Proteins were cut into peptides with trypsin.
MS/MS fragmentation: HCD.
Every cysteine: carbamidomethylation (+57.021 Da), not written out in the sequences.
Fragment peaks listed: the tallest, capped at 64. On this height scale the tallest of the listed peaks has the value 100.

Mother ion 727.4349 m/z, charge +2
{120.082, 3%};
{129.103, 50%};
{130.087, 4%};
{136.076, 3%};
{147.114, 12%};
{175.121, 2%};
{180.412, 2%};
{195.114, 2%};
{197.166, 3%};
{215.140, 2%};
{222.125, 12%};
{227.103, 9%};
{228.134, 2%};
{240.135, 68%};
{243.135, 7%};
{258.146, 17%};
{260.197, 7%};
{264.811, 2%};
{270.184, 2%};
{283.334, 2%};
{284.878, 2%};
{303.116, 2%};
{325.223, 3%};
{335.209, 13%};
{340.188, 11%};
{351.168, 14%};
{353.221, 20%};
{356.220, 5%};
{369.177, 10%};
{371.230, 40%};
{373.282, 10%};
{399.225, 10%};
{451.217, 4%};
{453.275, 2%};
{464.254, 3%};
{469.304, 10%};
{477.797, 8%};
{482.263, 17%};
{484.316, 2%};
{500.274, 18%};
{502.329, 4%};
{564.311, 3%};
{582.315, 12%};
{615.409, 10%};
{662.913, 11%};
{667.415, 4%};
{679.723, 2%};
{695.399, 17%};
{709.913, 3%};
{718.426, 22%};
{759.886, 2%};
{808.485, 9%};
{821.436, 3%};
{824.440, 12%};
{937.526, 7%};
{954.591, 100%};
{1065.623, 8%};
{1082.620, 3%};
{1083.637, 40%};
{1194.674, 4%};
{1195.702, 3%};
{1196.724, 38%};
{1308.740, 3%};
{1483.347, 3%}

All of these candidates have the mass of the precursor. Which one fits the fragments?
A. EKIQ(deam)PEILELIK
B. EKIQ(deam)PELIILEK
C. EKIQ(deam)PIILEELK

A. For the b and y ions, the match counts are 14 for A, 12 for B and 12 for C.

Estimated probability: 99%
Fragment matches: {"y1-H2O": 129.103, "y1-NH3": 130.087, "y1": 147.114, "int IQ(deam)-CO": 215.140, "int Q(deam)P": 227.103, "b2-H2O": 240.135, "int IQ(deam)": 243.135, "b2": 258.146, "y2": 260.197, "int IQ(deam)P": 340.188, "b3-H2O": 353.221, "int EIL": 356.220, "b3": 371.230, "y3": 373.282, "int PEIL": 453.275, "int ILEL": 469.304, "y8(2+)": 477.797, "b4-H2O": 482.263, "y4-H2O": 484.316, "b4": 500.274, "y4": 502.329, "int PEILE": 582.315, "y5": 615.409, "y11(2+)": 662.913, "int PEILEL": 695.399, "prec-H2O(2+)": 718.426, "b7-H2O": 821.436, "y8": 954.591, "y9-H2O": 1065.623, "y9": 1083.637, "b10": 1194.674, "y10": 1196.724}